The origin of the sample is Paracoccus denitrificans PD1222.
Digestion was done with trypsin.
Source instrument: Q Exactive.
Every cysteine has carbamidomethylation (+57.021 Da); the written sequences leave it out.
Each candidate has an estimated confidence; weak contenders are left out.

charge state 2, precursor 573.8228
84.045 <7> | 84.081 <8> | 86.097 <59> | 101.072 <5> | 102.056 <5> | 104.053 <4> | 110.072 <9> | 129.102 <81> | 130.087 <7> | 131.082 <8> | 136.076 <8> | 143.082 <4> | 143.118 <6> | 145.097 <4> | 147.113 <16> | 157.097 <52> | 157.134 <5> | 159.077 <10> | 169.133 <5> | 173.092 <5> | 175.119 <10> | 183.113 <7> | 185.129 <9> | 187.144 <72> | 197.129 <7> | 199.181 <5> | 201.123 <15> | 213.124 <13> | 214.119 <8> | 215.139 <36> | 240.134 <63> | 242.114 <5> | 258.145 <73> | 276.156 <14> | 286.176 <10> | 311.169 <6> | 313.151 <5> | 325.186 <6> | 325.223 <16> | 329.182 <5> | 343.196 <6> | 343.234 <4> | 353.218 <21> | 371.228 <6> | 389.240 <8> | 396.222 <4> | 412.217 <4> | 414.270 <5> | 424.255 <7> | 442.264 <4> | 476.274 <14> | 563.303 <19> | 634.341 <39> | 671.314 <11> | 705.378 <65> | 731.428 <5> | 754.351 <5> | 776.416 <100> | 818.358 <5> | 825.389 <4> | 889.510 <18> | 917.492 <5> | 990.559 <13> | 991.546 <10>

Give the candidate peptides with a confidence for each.
* GVTLAAASSLEK - 99%

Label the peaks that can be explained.
mz,ion
84.045,E-H2O immonium
84.081,K-NH3 immonium
86.097,L/I immonium
102.056,E immonium
129.102,a(2)
130.087,y(1)-NH3
131.082,internal AS-CO
143.082,internal AA
147.113,y(1)
157.097,b(2)
157.134,internal LA-CO
159.077,internal AS
183.113,internal VT-H2O
185.129,internal LA
187.144,internal TL-CO
197.129,internal TL-H2O
201.123,internal VT
214.119,internal AAA
215.139,internal TL
240.134,b(3)-H2O
258.145,b(3)
276.156,y(2)
286.176,internal TLA
343.234,a(4)
353.218,b(4)-H2O
371.228,b(4)
389.240,y(3)
414.270,a(5)
424.255,b(5)-H2O
442.264,b(5)
476.274,y(4)
563.303,y(5)
634.341,y(6)
705.378,y(7)
776.416,y(8)

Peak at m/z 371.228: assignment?
m/z 371.228, ion b(4), the first 4 residues (GVTL), charge 1+.

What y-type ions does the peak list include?
y1, y2, y3, y4, y5, y6, y7 and y8.

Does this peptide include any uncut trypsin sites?
No missed cleavages.